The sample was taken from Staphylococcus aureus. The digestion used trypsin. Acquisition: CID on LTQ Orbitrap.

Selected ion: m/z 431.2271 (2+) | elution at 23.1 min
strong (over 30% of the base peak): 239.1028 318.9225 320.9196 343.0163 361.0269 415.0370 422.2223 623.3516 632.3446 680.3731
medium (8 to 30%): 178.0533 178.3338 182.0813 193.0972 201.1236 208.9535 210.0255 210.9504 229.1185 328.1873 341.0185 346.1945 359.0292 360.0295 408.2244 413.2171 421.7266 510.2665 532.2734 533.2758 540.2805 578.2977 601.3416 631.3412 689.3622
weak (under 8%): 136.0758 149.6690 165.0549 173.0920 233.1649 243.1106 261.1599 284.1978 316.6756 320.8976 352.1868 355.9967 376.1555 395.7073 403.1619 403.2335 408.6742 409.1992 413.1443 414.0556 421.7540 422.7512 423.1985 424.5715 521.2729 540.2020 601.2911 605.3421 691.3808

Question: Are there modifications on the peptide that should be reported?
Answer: Negative.

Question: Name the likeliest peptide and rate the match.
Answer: ATSHLLGY (95%)

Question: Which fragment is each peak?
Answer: 182.0813 [y1] | 239.1028 [y2] | 352.1868 [y3] | 689.3622 [y6] | 395.7073 [y7(2+)] | 173.0920 [b2] | 510.2665 [b5] | 623.3516 [b6] | 680.3731 [b7] | 605.3421 [b6-H2O] | 422.2223 [p-H2O(2+)] | 284.1978 [internal-LLG] | 136.0758 [imm Y]

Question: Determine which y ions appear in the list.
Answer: y1, y2, y3, y6 and y7.

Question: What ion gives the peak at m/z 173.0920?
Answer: At m/z 173.0920 the ion is b2, which denotes the first 2 residues (AT), charge 1+.

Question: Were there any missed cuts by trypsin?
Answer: Missed cleavages: none.